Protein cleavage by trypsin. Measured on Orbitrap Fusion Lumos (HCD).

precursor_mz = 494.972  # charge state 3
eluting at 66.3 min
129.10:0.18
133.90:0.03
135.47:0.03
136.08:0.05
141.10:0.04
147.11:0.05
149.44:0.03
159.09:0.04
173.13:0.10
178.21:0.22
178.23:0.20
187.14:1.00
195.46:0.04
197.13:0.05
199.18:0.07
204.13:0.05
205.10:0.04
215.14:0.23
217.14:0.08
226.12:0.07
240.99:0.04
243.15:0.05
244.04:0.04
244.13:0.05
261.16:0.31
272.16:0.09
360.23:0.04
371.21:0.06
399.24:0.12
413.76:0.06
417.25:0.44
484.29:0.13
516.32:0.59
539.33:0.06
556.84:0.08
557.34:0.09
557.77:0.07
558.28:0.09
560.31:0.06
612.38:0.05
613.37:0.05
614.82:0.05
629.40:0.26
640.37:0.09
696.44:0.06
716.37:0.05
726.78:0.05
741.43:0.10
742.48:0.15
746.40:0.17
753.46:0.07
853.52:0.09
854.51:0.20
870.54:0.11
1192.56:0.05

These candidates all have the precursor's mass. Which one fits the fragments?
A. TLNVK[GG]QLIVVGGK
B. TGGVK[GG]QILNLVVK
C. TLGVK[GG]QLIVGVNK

The answer is TLGVK[GG]QLIVGVNK, option C. Matched b and y ions by option: 5 for A, 2 for B and 14 for C.

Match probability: 0.99
Assignments: 129.10 = y1-H2O, 147.11 = y1, 187.14 = a2, 197.13 = b2-H2O, 215.14 = b2, 243.15 = y2-H2O, 244.13 = y2-NH3, 261.16 = y2, 272.16 = b3, 360.23 = y3, 371.21 = int(K[GG]Q), 399.24 = y4-H2O, 417.25 = y4, 484.29 = int(K[GG]QL), 516.32 = y5, 556.84 = y9^2, 557.34 = y9^2 M+1, 612.38 = y6-NH3, 613.37 = b5, 629.40 = y6, 741.43 = b6, 742.48 = y7, 853.52 = y8-NH3, 854.51 = b7, 870.54 = y8